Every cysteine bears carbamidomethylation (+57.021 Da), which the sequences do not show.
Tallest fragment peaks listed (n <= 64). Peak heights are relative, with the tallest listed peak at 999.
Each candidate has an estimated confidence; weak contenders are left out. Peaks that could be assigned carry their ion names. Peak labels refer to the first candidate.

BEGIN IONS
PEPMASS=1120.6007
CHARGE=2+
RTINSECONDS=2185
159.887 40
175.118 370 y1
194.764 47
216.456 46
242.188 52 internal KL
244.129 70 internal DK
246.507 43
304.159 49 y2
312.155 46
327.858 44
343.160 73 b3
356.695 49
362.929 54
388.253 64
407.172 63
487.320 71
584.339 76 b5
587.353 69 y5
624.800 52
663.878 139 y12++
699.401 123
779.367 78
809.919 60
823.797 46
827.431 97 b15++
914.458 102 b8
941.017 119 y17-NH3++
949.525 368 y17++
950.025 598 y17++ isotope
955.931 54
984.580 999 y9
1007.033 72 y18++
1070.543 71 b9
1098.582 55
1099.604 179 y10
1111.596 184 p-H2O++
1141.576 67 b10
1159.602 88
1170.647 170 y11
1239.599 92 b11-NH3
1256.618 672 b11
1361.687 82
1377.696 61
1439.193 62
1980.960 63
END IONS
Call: INDKLSQDRAN(deam)AVLNALVER
Probability: 99%
Other possibilities: n/a
Modifications: deamidation on N11
Monoisotopic mass: 2239.1921 Da
Precursor mass error: -2.3 ppm
Bonds covered: 10 of 19
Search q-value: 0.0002
Neutral mass: 2239.187 Da
Order taken from the database: I1-N2, K4-L5, S6-D8, A12-N15, A16-V18

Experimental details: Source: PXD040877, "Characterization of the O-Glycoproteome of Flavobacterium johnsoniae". Sample: Flavobacterium johnsoniae UW101. Protein cleavage by trypsin. Analysis was carried out on Orbitrap Fusion Lumos.